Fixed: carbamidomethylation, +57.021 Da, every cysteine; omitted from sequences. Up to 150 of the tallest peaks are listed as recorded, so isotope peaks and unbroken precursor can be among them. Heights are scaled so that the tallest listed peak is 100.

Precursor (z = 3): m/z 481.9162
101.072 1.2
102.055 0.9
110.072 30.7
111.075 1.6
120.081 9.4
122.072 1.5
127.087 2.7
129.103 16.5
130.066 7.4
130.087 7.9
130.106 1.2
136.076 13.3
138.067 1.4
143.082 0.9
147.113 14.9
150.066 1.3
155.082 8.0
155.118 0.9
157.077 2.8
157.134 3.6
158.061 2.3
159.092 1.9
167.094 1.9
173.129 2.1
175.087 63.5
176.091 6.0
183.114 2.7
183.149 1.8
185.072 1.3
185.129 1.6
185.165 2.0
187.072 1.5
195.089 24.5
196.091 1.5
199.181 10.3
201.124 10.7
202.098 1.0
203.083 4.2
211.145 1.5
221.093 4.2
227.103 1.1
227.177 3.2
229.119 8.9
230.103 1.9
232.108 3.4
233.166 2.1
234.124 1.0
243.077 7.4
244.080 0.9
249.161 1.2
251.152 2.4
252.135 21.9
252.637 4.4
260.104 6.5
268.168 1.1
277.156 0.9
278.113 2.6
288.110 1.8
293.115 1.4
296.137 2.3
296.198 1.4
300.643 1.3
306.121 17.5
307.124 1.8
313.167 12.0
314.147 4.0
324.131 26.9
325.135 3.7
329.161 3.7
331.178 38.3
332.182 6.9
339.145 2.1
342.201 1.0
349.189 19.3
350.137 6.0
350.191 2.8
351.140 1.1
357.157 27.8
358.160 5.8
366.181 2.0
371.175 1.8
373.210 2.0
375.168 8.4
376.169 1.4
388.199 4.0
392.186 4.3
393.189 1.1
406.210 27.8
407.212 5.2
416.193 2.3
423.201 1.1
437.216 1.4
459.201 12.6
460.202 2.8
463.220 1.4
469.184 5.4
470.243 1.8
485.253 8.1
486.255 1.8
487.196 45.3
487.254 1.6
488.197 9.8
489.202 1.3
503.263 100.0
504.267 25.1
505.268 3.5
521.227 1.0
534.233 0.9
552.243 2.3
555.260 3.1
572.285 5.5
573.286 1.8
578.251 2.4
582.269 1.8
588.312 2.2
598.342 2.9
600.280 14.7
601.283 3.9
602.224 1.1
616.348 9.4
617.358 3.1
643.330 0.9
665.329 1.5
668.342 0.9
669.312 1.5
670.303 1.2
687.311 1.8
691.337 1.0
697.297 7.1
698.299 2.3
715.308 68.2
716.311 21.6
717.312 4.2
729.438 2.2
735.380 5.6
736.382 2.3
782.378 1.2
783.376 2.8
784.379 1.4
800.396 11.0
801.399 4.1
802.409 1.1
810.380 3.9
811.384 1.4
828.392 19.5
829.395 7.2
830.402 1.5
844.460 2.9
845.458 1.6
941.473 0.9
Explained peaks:
147.113  y1 +K
349.189  y2 +W(+15.99)
406.210  y3 +G
503.263  y4 +P
252.135  y4 2+
616.348  y5 +L
729.438  y6 +L
844.460  y7 +D
195.089  b2 +HG
324.131  b3 +E
487.196  b4 +Y
600.280  b5 +L
300.643  b5 2+
715.308  b6 +D
828.392  b7 +L
941.473  b8 +L
129.103  y1-H2O
130.087  y1-NH3
331.178  y2-H2O
388.199  y3-H2O
485.253  y4-H2O
306.121  b3-H2O
469.184  b4-H2O
582.269  b5-H2O
697.297  b6-H2O
810.380  b7-H2O
167.094  a2
296.137  a3
459.201  a4
572.285  a5
687.311  a6
800.396  a7
127.087  int. PG-CO
155.082  int. PG
183.149  int. LP-CO
187.072  int. GE
199.181  int. LL-CO
201.124  int. LD-CO
211.145  int. LP
227.177  int. LL
229.119  int. LD
232.108  int. GW(+15.99)-CO
249.161  int. YL-CO
260.104  int. GW(+15.99)
268.168  int. LPG
277.156  int. YL
293.115  int. EY
342.201  int. LDL
350.137  int. GEY
357.157  int. PGW(+15.99)
392.186  int. YLD
463.220  int. GEYL
470.243  int. LPGW(+15.99)
505.268  int. YLDL
521.227  int. EYLD
102.055  imm. E
110.072  imm. H
136.076  imm. Y
159.092  imm. W
111.075  imm. H 13C
130.106  y1-H2O 13C
196.091  b2 13C
252.637  y4 2+ 13C
307.124  b3-H2O 13C
325.135  b3 13C
332.182  y2-H2O 13C
350.191  y2 13C
351.140  int. GEY 13C
358.160  int. PGW(+15.99) 13C
393.189  int. YLD 13C
407.212  y3 13C
460.202  a4 13C
486.255  y4-H2O 13C
488.197  b4 13C
489.202  b4 13C2
504.267  y4 13C
573.286  a5 13C
601.283  b5 13C
698.299  b6-H2O 13C
716.311  b6 13C
717.312  b6 13C2
801.399  a7 13C
802.409  a7 13C2
811.384  b7-H2O 13C
829.395  b7 13C
830.402  b7 13C2
845.458  y7 13C
Plausible peptides:
#1 HGEYLDLLPGW(+15.99)K (prob. 0.90)
Molecular formula: C68H98N16O19
Monoisotopic mass: 1442.7194 Da
Precursor error: +5.1 ppm
Matched intensity: 79%
Bonds covered: 10 of 11
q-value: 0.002
Taxon: Kuenenia stuttgartiensis
Neutral mass: 1442.727 Da
Order taken from the database: H1-G2

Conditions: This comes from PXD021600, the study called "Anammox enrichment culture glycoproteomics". Species in the dataset: Candidatus Kuenenia stuttgartensis and Candidatus Brocadia sapporoensis. The sample: material: enrichment culture biomass. The proteins were cleaved with trypsin. Run on Q Exactive, fragmented with HCD.